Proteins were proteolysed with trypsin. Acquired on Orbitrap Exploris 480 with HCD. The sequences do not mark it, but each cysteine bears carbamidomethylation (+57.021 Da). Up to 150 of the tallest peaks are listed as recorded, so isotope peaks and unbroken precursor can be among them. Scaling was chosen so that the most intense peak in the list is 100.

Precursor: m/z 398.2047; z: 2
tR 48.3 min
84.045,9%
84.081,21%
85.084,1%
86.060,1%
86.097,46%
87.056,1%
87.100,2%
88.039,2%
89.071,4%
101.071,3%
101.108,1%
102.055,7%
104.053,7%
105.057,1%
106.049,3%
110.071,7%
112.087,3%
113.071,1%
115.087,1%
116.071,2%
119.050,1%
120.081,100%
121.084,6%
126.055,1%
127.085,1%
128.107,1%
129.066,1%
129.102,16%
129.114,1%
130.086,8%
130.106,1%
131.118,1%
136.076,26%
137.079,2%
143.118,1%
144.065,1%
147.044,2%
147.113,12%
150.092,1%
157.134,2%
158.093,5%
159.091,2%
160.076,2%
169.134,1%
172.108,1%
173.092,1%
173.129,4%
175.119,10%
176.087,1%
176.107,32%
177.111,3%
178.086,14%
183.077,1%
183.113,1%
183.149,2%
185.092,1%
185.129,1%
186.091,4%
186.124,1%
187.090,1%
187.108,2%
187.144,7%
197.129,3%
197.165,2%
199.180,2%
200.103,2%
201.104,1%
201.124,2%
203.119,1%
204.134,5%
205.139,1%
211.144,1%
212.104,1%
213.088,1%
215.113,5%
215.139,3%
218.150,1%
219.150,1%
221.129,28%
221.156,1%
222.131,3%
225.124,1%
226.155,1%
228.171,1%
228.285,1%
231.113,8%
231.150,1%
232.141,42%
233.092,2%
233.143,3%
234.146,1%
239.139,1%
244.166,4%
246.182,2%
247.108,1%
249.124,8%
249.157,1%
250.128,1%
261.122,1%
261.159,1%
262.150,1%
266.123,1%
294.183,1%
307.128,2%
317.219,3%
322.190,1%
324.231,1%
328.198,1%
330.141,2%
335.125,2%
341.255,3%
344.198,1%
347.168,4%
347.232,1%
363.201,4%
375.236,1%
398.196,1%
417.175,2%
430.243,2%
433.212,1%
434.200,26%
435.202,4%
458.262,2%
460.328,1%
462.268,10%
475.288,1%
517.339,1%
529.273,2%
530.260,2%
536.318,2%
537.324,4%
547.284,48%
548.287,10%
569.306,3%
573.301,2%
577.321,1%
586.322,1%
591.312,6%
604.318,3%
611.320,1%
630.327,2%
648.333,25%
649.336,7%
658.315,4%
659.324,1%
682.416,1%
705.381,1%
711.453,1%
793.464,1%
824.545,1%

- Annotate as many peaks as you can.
  175.119 = y1, 232.141 = y2, 347.168 = y3, 434.200 = y4, 547.284 = y5, 648.333 = y6, 249.124 = b2, 158.093 = y1-NH3, 215.113 = y2-NH3, 330.141 = y3-NH3, 417.175 = y4-NH3, 529.273 = y5-H2O, 530.260 = y5-NH3, 630.327 = y6-H2O, 231.113 = b2-H2O, 344.198 = b3-H2O, 221.129 = a2, 173.129 = LS-CO internal, 183.113 = LS-H2O internal, 187.144 = TL-CO internal, 197.129 = TL-H2O internal, 201.124 = LS internal, 215.139 = TL internal, 86.097 = imm L/I, 88.039 = imm D, 112.087 = imm R-NH3, 120.081 = imm F, 129.114 = imm R, 87.100 = imm L/I isotope, 121.084 = imm F isotope, 222.131 = a2 isotope, 233.143 = y2 isotope, 234.146 = y2 2nd isotope, 250.128 = b2 isotope, 435.202 = y4 isotope, 548.287 = y5 isotope, 649.336 = y6 isotope

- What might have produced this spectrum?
  FTLSDGR
Est. probability: 0.99
Alternative assignments: none close

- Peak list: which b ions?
  b2.

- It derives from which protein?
  Juvenile hormone binding protein (A0A8R2HU30), residues 76 to 82; number of other genes with the same peptide: 1.